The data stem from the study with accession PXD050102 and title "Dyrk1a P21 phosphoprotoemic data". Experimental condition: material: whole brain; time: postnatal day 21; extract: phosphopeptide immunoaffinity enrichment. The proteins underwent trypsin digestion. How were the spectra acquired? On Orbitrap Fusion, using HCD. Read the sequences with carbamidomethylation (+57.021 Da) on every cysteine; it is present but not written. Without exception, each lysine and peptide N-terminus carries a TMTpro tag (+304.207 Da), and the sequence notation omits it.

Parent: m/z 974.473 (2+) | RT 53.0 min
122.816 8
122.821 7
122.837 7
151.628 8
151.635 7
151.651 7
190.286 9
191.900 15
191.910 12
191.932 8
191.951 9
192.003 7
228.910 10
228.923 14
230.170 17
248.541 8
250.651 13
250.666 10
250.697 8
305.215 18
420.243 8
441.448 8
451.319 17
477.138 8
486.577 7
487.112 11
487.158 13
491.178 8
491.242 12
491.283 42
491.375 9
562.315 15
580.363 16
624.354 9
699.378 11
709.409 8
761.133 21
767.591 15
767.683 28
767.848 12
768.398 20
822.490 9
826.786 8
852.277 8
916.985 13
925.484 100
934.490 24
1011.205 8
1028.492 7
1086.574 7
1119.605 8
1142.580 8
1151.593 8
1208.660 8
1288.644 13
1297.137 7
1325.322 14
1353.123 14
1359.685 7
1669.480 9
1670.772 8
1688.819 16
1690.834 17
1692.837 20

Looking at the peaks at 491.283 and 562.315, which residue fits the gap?
The residue matching the gap of 71.032 is alanine (A), residue mass 71.037.

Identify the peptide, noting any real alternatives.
{"ADAHS(ph)MELEEK": 0.99}

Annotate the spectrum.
[(451.319, "y1"), (580.363, "y2"), (709.409, "y3"), (822.490, "y4"), (491.283, "b2"), (562.315, "b3"), (699.378, "b4"), (934.490, "y5-17"), (1151.593, "y7-98"), (1288.644, "y8-98"), (1359.685, "y9-98"), (768.398, "b5-98"), (1028.492, "b7-98"), (925.484, "prec-98(2+)"), (305.215, "intact tag")]

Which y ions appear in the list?
y1, y2, y3 and y4.